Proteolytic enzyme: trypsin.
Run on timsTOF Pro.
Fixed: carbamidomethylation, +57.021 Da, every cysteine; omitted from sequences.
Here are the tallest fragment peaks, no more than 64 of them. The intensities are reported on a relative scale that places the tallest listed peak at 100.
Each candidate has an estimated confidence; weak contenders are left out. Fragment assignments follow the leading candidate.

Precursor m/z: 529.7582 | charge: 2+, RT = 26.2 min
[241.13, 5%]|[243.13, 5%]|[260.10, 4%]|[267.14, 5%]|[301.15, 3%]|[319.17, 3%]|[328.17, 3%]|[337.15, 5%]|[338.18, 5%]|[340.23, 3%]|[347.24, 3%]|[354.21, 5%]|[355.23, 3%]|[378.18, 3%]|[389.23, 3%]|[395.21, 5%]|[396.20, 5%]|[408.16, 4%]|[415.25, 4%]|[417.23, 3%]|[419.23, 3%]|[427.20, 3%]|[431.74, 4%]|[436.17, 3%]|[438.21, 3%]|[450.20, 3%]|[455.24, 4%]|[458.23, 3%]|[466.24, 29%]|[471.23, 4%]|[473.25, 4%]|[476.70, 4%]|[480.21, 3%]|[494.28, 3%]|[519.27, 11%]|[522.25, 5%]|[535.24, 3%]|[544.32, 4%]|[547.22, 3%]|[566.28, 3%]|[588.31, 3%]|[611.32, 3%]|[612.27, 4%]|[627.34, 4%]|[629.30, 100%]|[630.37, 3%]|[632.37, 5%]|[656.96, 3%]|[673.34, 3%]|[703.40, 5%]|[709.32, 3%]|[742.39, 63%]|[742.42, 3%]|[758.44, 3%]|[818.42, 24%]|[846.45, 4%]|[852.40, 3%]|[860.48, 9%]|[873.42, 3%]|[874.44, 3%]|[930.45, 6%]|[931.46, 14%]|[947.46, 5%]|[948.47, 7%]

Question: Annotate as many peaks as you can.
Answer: 338.18 y2, 395.21 y3, 466.24 y4, 629.30 y5, 742.39 y6, 873.42 y7, 930.45 y8, 378.18 y3-NH3, 612.27 y5-NH3, 260.10 AGM internal

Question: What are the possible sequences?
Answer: GAGMLYAGYR, 99%

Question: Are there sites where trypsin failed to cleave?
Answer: No missed cleavages.

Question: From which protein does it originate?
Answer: Uroporphyrinogen decarboxylase (hemE, Q57AJ2), residues 243 to 252.

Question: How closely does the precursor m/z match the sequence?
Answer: The calculated m/z comes out at 529.7580, for an error of +0.3 ppm.